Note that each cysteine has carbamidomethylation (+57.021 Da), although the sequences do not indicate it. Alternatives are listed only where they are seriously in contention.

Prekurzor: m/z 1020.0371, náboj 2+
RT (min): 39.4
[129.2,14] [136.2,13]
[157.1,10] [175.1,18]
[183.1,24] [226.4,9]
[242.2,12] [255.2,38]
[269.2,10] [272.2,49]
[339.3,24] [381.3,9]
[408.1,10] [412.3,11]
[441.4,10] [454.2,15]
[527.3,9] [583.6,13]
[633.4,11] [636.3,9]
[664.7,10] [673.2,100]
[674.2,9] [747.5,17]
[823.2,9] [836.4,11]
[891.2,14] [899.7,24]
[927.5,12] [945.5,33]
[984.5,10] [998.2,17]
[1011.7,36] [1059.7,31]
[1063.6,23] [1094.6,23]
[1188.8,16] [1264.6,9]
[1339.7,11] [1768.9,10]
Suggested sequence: AGIPIQDRENPTNVYVPR
Match probability: 99%
PTMs: none
Formula: C89H143N27O28
Calculated monoisotopic mass: 2038.0596 Da
Mass error: +0.0 ppm
Ions assigned: [(129.2, "b2"), (136.2, "imm(Y)"), (157.1, "y1-H2O"), (175.1, "y1"), (242.2, "b3"), (255.2, "y2-NH3"), (272.2, "y2"), (339.3, "b4"), (633.4, "y5"), (673.2, "y11^2"), (747.5, "y6"), (899.7, "y15^2"), (927.5, "y8-H2O"), (945.5, "y8"), (984.5, "y17^2"), (1059.7, "y9"), (1094.6, "b10"), (1188.8, "y10")]

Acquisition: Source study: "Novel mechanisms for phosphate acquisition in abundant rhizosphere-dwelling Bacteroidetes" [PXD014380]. The material is from Flavobacterium sp. 316. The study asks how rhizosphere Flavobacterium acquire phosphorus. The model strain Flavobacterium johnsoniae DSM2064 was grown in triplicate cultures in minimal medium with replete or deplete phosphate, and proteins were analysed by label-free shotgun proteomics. For digestion, trypsin was used. Mass spectrometer used: Orbitrap Fusion ETD. Fragments were measured at unit resolution, so match them within 0.5 m/z.